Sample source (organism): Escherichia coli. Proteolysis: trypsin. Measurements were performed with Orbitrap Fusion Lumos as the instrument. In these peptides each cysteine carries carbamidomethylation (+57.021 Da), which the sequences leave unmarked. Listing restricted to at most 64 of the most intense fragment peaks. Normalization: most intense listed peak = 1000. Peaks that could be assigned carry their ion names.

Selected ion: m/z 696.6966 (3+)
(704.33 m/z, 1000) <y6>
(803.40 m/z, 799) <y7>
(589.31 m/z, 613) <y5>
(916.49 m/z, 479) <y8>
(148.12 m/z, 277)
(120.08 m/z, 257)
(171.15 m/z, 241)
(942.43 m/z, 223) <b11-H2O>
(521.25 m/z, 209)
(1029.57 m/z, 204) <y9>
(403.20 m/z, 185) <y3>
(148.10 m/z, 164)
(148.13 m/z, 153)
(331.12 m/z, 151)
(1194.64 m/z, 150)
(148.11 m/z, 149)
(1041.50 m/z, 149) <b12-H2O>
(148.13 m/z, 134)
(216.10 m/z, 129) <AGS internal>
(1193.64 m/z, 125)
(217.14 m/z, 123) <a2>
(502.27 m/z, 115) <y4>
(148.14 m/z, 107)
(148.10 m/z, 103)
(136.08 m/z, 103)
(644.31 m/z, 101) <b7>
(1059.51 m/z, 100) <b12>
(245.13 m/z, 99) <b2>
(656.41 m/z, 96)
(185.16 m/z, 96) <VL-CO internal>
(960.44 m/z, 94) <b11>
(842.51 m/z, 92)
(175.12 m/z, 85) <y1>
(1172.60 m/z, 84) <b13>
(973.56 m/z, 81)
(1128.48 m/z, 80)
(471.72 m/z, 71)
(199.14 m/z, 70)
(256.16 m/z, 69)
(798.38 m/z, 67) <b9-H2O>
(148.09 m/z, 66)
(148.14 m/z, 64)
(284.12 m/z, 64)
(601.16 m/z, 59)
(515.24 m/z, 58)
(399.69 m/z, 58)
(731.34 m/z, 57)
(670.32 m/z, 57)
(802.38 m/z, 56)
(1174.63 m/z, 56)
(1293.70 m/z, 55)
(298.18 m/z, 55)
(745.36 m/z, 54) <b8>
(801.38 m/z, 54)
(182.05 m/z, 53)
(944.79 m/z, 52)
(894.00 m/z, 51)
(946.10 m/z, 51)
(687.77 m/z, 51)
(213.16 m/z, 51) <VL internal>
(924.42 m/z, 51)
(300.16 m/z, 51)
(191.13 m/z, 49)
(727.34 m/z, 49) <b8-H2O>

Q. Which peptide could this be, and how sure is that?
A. MLGADGVTAGSVLLVDSVNNR, probability 0.99